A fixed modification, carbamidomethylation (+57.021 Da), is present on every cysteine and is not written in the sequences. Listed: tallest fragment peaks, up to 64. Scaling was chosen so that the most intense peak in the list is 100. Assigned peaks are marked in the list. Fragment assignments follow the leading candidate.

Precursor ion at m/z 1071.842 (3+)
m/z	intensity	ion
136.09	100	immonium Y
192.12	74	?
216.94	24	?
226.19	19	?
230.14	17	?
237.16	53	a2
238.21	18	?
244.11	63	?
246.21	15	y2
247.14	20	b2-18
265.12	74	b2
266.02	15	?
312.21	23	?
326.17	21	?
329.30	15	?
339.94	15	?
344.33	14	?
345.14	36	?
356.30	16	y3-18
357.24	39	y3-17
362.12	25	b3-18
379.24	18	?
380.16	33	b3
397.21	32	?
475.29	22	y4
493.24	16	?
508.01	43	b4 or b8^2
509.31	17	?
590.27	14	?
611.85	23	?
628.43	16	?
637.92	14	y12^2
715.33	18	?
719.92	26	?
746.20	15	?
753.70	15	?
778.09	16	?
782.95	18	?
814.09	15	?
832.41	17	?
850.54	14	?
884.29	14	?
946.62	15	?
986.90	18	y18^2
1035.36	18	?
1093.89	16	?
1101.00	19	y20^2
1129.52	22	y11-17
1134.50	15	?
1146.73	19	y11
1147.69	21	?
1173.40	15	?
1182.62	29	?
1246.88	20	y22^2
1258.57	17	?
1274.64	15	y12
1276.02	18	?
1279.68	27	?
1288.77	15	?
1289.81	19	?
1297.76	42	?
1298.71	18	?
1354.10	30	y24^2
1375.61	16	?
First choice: YTDQITEYNNNRIENAQGSGNNQNTQVK - very likely, 90%
Theoretical neutral mass: 3212.4719 Da
Matched intensity: 38%
Cleavages seen: 10 of 27
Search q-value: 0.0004
Organism: Saccharomyces cerevisiae
Neutral mass: 3212.504 Da
Residues the ladder does not order: Y1-T2, I5-T6, E7-Y8, N11-A16, G18-N24, T25-Q26, V27-K28

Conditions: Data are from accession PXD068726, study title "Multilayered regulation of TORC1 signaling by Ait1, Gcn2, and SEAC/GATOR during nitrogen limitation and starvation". Sample species: Saccharomyces cerevisiae. The enzyme used for digestion was trypsin. MS instrument: Orbitrap Fusion Lumos. Expect fragment mass errors of up to 0.5 m/z.